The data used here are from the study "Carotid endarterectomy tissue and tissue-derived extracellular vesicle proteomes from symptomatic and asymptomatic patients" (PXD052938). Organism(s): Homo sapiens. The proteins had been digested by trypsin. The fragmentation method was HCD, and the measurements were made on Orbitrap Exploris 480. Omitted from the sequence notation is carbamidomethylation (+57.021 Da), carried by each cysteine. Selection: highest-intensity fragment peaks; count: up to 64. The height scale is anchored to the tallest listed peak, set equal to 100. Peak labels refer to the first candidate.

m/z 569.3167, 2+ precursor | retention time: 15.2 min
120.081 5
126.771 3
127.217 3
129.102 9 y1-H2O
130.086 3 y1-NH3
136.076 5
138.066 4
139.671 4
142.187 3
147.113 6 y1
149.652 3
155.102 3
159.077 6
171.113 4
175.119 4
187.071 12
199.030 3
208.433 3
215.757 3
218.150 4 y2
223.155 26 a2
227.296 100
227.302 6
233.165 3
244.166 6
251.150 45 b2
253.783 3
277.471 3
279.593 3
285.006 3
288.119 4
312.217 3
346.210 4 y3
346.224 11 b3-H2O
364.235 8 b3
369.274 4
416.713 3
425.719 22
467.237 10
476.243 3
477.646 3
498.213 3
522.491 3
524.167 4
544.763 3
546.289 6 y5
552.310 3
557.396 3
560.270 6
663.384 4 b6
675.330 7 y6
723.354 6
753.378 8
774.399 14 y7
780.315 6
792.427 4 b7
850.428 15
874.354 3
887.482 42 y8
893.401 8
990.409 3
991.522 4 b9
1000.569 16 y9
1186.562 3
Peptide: HLLVEAEQAK
Conf.: near certain
Molecular formula: C50H84N14O16; Precursor mass error: -0.1 ppm; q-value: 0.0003; Protein match: Hyaluronan and proteoglycan link protein 1 (HAPLN1, P10915); Cleavage: one end was not made by the enzyme; Order not fixed by the main ion series: none